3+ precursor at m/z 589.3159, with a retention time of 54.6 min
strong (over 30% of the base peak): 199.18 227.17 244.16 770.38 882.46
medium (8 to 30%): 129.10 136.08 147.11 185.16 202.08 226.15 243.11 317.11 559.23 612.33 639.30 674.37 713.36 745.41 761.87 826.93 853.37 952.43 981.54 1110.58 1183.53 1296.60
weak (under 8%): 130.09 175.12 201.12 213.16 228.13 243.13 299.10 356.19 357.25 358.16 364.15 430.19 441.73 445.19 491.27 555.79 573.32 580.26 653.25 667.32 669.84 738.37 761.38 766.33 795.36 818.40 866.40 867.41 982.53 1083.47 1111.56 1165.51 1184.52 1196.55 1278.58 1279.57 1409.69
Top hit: LLNSDLEVHATSELPK (prob. 0.99)
Error: +0.1 ppm
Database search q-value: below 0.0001
Protein: Uncharacterized protein (A0A7M7PWV4)
Protein positions: 281-296
Protein's organism: Nasonia vitripennis
Precursor neutral mass: 1764.926 Da
Order not fixed by the main ion series: S12-E13
Labelled peaks: a2 199.18, y2 244.16, b2 227.17, y14++ 770.38, y8 882.46, y1-H2O 129.10, y7 745.41, y9 981.54, y13++ 713.36, int(NS) 202.08, y11++ 612.33, y10 1110.58, y14-NH3++ 761.87, int(NSD) 317.11, y6 674.37, y2-H2O 226.15, y1 147.11, y15++ 826.93, y8++ 441.73, int(LNSD) 430.19, y3 357.25, y14-H2O++ 761.38, y12++ 669.84, int(LN) 228.13, y5 573.32, y1-NH3 130.09, int(SDLE) 445.19, y9++ 491.27, int(DLE) 358.16, int(LE) 243.13, int(NSD-H2O) 299.10, y10++ 555.79, y15-NH3++ 818.40, b13 1409.69

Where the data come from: The sample under study is from Nasonia vitripennis. Proteins were proteolysed with trypsin. Data acquired on Q Exactive HF.